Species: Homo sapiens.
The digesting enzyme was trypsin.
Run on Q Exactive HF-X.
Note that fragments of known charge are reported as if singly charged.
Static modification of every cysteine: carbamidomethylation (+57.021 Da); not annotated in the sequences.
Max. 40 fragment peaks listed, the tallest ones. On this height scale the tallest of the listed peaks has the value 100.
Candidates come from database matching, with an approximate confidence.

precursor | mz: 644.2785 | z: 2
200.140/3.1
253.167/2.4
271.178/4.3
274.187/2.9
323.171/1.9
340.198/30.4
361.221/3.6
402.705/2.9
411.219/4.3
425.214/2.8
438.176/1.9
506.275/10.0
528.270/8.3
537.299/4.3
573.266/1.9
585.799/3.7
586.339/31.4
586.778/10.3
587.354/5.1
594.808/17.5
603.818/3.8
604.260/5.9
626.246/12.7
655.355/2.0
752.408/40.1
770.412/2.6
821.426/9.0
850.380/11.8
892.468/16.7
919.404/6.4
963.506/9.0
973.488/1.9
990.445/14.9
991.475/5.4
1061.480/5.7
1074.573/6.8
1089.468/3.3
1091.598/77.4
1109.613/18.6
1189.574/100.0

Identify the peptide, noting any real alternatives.
KAAS[Phospho]PS[Phospho]PQSVR
Probability correct: 99%

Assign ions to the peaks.
752.41 (y7-H3PO4+); 586.34 (y5+); 340.20 (b4-H3PO4+); 990.45 (y9-H3PO4+); 850.38 (y7+); 919.40 (y8-H3PO4+); 1061.48 (y10-H3PO4+); 271.18 (b3+); 361.22 (y3+); 200.14 (b2+); 274.19 (y2+); 253.17 (b3-H2O+); 655.36 (y6-H3PO4+); 438.18 (b4+)

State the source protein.
Serine/arginine repetitive matrix protein 1 (SRRM1, Q8IYB3), residues 735 to 745.

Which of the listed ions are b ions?
b2, b3 and b4.

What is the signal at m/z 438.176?
m/z 438.176 represents b4+, namely the first 4 residues (KAAS), charge 1+.

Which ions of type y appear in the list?
y2, y3, y5 and y7.